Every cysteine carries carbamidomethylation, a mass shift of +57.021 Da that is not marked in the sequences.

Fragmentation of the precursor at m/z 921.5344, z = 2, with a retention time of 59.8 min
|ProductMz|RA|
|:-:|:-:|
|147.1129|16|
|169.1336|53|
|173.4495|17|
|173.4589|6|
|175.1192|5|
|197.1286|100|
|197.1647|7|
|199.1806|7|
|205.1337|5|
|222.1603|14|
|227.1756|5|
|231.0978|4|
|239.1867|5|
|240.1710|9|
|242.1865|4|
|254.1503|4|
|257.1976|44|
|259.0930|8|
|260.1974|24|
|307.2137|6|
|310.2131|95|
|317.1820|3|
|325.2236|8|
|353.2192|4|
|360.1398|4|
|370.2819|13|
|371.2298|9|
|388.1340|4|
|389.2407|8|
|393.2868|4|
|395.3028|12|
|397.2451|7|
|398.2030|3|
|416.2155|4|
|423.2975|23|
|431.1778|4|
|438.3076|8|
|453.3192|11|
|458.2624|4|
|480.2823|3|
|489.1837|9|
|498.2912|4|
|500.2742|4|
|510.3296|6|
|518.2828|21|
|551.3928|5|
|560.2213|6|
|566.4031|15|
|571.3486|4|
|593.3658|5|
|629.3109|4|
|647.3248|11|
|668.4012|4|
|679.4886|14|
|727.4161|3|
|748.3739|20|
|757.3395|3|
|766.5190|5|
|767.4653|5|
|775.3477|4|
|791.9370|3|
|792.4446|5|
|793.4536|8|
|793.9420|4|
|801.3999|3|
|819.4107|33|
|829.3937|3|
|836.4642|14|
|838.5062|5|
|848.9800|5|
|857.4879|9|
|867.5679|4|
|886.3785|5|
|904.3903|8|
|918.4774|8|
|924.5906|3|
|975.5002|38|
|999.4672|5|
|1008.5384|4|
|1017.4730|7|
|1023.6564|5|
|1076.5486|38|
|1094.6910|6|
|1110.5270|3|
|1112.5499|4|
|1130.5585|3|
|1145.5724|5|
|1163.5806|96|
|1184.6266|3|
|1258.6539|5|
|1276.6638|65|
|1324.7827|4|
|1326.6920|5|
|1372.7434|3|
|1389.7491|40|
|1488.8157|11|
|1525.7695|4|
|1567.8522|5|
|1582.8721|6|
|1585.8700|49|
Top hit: KKPVIISTGVATEEEIK - secure
Elemental formula: C82H144N20O27 | Calculated monoisotopic mass: 1841.0510 Da | Precursor mass error: +1.8 ppm | Bond coverage: 16 of 16 | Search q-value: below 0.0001 | Species: Fusobacterium nucleatum | Neutral mass: 1841.054 Da | Order taken from the database: none
Fragment assignments:
| m/z | ion |
|---|---|
| 147.1129 | y1 |
| 260.1974 | y2 |
| 389.2407 | y3 |
| 518.2828 | y4 |
| 647.3248 | y5 |
| 748.3739 | y6 |
| 819.4107 | y7 |
| 918.4774 | y8 |
| 975.5002 | y9 |
| 1076.5486 | y10 |
| 1163.5806 | y11 |
| 1276.6638 | y12 |
| 1389.7491 | y13 |
| 1488.8157 | y14 |
| 1585.8700 | y15 |
| 857.4879 | y16^2 |
| 257.1976 | b2 |
| 453.3192 | b4 |
| 566.4031 | b5 |
| 679.4886 | b6 |
| 766.5190 | b7 |
| 867.5679 | b8 |
| 924.5906 | b9 |
| 1023.6564 | b10 |
| 1094.6910 | b11 |
| 1324.7827 | b13 |
| 727.4161 | b14^2 |
| 1582.8721 | b15 |
| 791.9370 | b15^2 |
| 242.1865 | y2-H2O |
| 371.2298 | y3-H2O |
| 500.2742 | y4-H2O |
| 629.3109 | y5-H2O |
| 801.3999 | y7-H2O |
| 1145.5724 | y11-H2O |
| 1258.6539 | y12-H2O |
| 1567.8522 | y15-H2O |
| 848.9800 | y16-NH3^2 |
| 239.1867 | b2-H2O |
| 240.1710 | b2-NH3 |
| 169.1336 | int PV-CO |
| 197.1286 | int PV |
| 199.1806 | int II-CO |
| 227.1756 | int II |
| 231.0978 | int TE |
| 259.0930 | int EE |
| 310.2131 | int PVI |
| 325.2236 | int KPV |
| 360.1398 | int TEE |
| 388.1340 | int EEE |
| 423.2975 | int PVII |
| 431.1778 | int ATEE |
| 438.3076 | int KPVI |
| 489.1837 | int TEEE |
| 510.3296 | int PVIIS |
| 792.4446 | b15^2 isotope |

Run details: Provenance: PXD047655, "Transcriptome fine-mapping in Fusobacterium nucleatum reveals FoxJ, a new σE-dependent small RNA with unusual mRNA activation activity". Taxonomy: Fusobacterium nucleatum subsp. nucleatum ATCC 23726. Conditions of this sample: strain: ATCC 23726; material: cells; genome: NZ_CP028109.1. enzyme=trypsin. Mass spectrometer: Orbitrap Fusion. Fragmentation method: HCD.